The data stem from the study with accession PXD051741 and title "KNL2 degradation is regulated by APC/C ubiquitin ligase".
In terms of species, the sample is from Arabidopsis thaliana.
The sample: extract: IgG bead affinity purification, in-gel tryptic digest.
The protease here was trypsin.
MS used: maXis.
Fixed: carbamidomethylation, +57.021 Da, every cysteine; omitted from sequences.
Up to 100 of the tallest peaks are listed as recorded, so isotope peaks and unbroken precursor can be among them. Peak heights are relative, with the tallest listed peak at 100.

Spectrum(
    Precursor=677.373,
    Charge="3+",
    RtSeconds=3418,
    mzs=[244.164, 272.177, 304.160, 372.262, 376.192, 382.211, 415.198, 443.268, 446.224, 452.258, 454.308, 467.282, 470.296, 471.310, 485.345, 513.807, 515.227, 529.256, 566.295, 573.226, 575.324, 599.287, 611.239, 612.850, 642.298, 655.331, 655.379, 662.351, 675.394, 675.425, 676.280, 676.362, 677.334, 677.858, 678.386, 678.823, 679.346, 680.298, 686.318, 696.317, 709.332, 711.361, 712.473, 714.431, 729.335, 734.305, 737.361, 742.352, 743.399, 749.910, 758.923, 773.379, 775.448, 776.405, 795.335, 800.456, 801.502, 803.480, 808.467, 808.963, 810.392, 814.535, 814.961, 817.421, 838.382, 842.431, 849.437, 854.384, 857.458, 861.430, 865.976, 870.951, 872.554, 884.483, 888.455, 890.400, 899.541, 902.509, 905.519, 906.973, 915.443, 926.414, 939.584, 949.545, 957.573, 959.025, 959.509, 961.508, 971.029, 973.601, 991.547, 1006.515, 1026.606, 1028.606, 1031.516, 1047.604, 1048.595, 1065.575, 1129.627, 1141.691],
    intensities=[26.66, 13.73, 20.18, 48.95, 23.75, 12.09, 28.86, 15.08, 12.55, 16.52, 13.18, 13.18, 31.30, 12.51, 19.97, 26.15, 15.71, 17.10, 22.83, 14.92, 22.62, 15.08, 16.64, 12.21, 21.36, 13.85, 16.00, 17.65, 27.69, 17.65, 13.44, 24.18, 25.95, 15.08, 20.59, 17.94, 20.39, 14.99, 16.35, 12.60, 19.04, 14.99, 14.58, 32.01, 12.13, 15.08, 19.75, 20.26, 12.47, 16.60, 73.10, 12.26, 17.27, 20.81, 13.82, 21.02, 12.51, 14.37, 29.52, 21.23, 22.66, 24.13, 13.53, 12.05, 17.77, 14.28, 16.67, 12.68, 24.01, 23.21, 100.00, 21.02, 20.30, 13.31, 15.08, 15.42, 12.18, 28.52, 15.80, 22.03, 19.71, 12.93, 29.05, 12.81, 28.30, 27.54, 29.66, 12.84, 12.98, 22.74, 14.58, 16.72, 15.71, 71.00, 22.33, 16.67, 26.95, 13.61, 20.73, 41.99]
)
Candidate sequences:
1. IWDVNNFLSQTQVIKPK [99%]
Modified residues: none; Bond coverage: 11 of 16; Precursor neutral mass: 2029.097 Da
Assigned peaks: 244.164 [y2], 272.177 [a2], 372.262 [y3], 415.198 [b3], 485.345 [y4], 515.227 [int. WDVN], 712.473 [y6], 742.352 [b6], 749.910 [y13-H2O^2], 758.923 [y13^2], 808.467 [y14^2], 808.963 [y14^2 M+1], 857.458 [y15-NH3^2], 865.976 [y15^2], 959.025 [y16^2], 1028.606 [y9], 1141.691 [y10]